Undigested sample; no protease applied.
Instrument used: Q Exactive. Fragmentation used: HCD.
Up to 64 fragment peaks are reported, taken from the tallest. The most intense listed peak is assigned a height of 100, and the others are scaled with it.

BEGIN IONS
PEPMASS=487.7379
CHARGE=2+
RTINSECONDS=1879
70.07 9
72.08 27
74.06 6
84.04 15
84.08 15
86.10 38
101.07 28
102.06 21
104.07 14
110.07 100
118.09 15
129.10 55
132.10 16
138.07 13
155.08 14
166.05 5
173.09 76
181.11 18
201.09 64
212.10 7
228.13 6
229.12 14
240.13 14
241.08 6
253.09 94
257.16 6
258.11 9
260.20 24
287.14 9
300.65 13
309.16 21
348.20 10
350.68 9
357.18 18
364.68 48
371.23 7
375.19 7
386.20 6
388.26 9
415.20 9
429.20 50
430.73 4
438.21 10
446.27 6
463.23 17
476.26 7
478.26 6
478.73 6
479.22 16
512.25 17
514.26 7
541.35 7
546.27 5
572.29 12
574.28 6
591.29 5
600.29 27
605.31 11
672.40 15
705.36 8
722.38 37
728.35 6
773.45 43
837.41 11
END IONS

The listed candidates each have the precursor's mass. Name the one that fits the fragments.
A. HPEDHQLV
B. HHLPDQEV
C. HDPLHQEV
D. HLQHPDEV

Answer: C
The counts of b and y ions that match are 3 for A, 8 for B, 12 for C and 5 for D.

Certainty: 0.99
What each peak is:
70.07 → Imm-P
72.08 → Imm-V
84.04 → Imm-E-H2O
86.10 → Imm-L/I
101.07 → Imm-Q
102.06 → Imm-E
110.07 → Imm-H
118.09 → y1
229.12 → y2-H2O
253.09 → b2
258.11 → int(QE)
300.65 → b5++
348.20 → int(PLH)
357.18 → y3-H2O
364.68 → b6++
375.19 → y3
429.20 → b7++
463.23 → b4
476.26 → int(PLHQ)
478.73 → precursor-H2O++
479.22 → precursor-NH3++
512.25 → y4
572.29 → a5
600.29 → b5
605.31 → int(PLHQE)
705.36 → y6-NH3
722.38 → y6
728.35 → b6
837.41 → y7